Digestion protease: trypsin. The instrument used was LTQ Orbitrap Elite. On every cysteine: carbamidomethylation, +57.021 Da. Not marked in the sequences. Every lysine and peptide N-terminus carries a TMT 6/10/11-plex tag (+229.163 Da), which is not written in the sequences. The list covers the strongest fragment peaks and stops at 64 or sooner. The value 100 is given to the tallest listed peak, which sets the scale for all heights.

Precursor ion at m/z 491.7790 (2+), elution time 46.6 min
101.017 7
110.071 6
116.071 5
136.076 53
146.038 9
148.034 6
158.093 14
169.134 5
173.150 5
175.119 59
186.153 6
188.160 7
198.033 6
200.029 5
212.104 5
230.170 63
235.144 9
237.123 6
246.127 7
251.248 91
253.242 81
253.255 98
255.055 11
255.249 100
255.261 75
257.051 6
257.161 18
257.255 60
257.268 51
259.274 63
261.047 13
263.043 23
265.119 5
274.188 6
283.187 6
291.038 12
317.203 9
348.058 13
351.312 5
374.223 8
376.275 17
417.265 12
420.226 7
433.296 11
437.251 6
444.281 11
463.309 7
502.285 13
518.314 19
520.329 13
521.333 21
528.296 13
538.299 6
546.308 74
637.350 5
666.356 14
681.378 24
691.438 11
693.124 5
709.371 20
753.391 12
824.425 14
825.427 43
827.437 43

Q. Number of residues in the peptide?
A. Residues: 7.

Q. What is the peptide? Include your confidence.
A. SGATYVR (confident)

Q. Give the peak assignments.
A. {"y1": 175.119, "y2": 274.188, "y3": 437.251, "y4": 538.299, "y6": 666.356, "b1": 317.203, "b2": 374.223, "b4": 546.308, "b5": 709.371, "y1-NH3": 158.093, "y2-NH3": 257.161, "y3-NH3": 420.226, "b4-H2O": 528.296, "a3": 417.265, "a4": 518.314, "a5": 681.378, "immonium Y": 136.076, "tag ion": 230.170}

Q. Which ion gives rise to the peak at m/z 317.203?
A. The peak at m/z 317.203 is b1: the first residue (S), charge 1+.

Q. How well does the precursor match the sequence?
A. Taking 491.7796 as the calculated m/z, the error equals -1.2 ppm.